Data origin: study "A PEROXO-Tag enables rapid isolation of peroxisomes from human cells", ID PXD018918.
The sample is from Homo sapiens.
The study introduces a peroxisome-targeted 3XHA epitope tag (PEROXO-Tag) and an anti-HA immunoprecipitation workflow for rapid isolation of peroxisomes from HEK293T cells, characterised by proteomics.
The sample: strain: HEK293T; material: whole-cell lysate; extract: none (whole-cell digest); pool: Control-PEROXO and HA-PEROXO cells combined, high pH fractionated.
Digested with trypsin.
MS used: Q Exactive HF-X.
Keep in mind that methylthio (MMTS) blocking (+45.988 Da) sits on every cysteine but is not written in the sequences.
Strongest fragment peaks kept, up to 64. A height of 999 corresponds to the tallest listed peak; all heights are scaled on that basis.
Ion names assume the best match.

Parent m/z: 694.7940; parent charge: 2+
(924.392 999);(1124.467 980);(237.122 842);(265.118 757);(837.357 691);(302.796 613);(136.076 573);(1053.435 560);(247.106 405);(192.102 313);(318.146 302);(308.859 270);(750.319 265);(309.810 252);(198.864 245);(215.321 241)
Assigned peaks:
750.319  y6
837.357  y7 +S
924.392  y8 +S
1053.435  y9 +E
1124.467  y10 +A
265.118  b2 +YT
247.106  b2-H2O
318.146  b3-H2O
237.122  a2
136.076  imm Y
First choice: YTAESSDTLCPR
Confidence: probable, 90%
Competing matches: none
Modifications: only the fixed ones
Theoretical neutral mass: 1387.5748 Da
Precursor error: -1.0 ppm
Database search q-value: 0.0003
Protein: Isoleucine--tRNA ligase, mitochondrial (IARS2, Q9NSE4)
Species: Homo sapiens
Precursor neutral mass: 1387.573 Da